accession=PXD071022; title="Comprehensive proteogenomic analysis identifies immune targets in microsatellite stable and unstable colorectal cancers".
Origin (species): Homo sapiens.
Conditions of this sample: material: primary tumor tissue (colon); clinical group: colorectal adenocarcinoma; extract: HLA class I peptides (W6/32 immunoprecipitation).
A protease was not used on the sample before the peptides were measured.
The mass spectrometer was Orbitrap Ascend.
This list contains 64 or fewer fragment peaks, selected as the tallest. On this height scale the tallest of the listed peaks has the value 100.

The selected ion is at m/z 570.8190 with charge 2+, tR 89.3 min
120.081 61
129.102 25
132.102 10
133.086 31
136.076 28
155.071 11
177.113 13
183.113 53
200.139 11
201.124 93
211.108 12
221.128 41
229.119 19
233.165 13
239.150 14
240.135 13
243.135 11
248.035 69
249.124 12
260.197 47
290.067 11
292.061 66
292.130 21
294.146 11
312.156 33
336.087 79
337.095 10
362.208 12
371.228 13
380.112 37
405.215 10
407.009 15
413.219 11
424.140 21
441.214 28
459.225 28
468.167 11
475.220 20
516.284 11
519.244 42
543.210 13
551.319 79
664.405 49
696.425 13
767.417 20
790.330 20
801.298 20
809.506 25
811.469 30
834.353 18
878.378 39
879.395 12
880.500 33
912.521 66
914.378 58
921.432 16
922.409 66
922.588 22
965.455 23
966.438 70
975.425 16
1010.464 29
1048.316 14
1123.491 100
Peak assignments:
mz,ion
132.102,y1
260.197,y2
551.319,y4
664.405,y5
811.469,y6
912.521,y7
229.119,b2
371.228,y3-NH3
211.108,b2-H2O
312.156,b3-H2O
459.225,b4-H2O
201.124,a2
362.208,internal TFI
405.215,internal IYQ
120.081,imm F
136.076,imm Y
Candidates: {"EVTFIYQKL": "99%"}
Molecular formula: C55H85N11O15; Calculated mass: 1139.6227 Da; Precursor mass error: +0.7 ppm; Explained intensity: 31%; Protein: Coiled-coil domain-containing protein 159 (CCDC159, P0C7I6); Position in protein: 155-163; Organism: Homo sapiens; Order not shown by the fragments: E1-V2, Y6-Q7